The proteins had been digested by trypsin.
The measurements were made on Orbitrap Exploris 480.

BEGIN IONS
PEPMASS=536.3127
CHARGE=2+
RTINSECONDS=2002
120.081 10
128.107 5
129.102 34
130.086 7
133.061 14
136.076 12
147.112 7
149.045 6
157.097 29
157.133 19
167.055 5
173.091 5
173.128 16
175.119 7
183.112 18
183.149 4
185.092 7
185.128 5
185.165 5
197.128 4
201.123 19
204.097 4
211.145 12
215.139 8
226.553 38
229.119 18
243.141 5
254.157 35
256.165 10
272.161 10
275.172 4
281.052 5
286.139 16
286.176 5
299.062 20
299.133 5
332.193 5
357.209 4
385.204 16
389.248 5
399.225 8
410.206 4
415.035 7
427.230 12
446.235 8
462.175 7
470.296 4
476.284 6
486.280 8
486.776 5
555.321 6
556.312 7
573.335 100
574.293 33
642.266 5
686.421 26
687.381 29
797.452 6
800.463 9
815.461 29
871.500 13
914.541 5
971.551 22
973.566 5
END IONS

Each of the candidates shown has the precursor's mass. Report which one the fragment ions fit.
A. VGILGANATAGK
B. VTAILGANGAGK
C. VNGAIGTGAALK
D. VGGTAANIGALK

Which one? B, VTAILGANGAGK. b and y ions with a match: 5 for A, 12 for B, 2 for C and 4 for D.

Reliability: 99%
Fragment matches: 129.102: y1-H2O+, 574.293: y7+, 687.381: y8+, 201.123: b2+, 183.112: b2-H2O+, 173.128: a2+, 871.500: y10+, 272.161: b3+, 800.463: y9+, 446.235: y5+, 130.086: y1-NH3+, 147.112: y1+, 797.452: b9+, 332.193: y4+, 286.176: internal TAI, 486.776: y11++, 275.172: y3+